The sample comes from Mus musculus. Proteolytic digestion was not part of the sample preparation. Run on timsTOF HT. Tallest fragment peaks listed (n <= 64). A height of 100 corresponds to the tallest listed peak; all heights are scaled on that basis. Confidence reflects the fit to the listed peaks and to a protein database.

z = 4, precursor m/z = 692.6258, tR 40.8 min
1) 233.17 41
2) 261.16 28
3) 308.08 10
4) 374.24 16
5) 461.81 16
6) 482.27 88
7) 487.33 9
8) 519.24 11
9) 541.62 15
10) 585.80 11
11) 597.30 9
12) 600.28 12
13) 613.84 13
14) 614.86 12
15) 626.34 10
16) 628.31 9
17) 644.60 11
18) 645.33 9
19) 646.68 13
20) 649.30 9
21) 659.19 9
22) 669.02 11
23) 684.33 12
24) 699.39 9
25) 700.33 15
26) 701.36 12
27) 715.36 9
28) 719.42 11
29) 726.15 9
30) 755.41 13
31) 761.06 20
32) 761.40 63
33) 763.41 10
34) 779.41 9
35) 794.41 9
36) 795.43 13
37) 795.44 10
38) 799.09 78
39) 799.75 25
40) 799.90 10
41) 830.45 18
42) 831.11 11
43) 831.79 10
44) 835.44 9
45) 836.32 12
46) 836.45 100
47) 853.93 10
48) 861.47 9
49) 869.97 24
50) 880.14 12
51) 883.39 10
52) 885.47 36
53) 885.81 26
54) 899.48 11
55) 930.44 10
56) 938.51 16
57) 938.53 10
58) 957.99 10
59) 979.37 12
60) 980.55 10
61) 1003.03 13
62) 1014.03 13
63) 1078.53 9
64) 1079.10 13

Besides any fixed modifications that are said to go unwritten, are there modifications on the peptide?
Negative.

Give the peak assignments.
{"482.27": "y4", "597.30": "y5 +D", "795.43": "y7 +VV", "980.55": "y9 +GK", "613.84": "y11²⁺ +FV", "869.97": "y16²⁺", "938.51": "y17²⁺ +H", "1003.03": "y18²⁺ +E", "669.02": "y18³⁺", "761.06": "y20³⁺ +FE", "836.45": "y22³⁺ +II", "885.47": "y23³⁺ +F", "261.16": "b2 +LF", "374.24": "b3 +I", "487.33": "b4 +I", "861.47": "y16-NH3²⁺", "233.17": "a2", "519.24": "int IFEE"}

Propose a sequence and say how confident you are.
LFIIFEEHSQSPLFVGKVVDPTHK, near certain, 99%

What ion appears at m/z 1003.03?
For m/z 1003.03, the assignment is y18²⁺: the last 18 residues (EHSQSPLFVGKVVDPTHK), charge 2+.

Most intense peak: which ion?
m/z 836.45 is assigned as y22³⁺, that is, the last 22 residues (IIFEEHSQSPLFVGKVVDPTHK), charge 3+.